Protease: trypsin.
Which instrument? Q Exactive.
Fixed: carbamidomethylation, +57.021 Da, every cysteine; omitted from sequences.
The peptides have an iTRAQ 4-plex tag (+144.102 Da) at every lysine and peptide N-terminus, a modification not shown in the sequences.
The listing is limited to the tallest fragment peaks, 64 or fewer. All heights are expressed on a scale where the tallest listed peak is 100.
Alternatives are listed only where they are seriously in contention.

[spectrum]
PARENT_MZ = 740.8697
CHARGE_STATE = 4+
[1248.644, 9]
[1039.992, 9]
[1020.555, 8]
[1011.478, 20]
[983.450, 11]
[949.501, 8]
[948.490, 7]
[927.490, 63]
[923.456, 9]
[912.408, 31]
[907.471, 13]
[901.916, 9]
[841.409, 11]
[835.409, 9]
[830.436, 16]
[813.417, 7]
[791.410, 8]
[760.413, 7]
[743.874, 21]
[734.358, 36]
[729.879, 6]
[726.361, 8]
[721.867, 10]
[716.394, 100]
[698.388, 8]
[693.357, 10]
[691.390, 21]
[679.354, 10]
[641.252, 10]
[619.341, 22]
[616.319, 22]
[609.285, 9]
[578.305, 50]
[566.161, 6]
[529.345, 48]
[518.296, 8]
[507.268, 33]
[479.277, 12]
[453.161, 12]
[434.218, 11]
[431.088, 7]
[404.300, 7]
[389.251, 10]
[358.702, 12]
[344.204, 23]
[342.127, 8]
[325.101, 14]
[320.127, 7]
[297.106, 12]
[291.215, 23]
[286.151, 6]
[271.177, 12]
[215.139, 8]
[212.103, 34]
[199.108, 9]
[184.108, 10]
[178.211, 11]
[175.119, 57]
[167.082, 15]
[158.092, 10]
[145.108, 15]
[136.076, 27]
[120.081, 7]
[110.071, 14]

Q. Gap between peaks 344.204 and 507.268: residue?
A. The gap amounts to 163.064; the matching residue is tyrosine (Y) at residue mass 163.063.

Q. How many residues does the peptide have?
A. Residues: 26.

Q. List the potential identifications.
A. {"AGAYALSELNNHTLMDSTPNPTETLR": "99%"}

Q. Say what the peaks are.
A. 110.07: imm(H), 136.08: imm(Y), 145.11: cleaved tag, 158.09: y1-17, 175.12: y1, 184.11: int(PN-28), 199.11: int(TP), 212.10: int(PN), 215.14: int(TL), 271.18: y2-17, 344.20: b3, 358.70: y6^2, 389.25: y3, 479.28: a4, 507.27: b4, 518.30: y4, 578.31: b5, 619.34: y5, 691.39: b6, 693.36: b12^2, 698.39: y6-18, 716.39: y6, 743.87: b13^2, 760.41: b7-18, 791.41: b14-18^2, 813.42: y7-17, 830.44: y7, 907.47: b8, 923.46: b16^2, 927.49: y8, 1020.56: b9, 1248.64: b11

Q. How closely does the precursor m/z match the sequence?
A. The expected m/z is 740.8690, making the error +1.0 ppm.

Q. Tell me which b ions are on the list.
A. b3, b4, b5, b6, b8, b9, b11, b12, b13 and b16.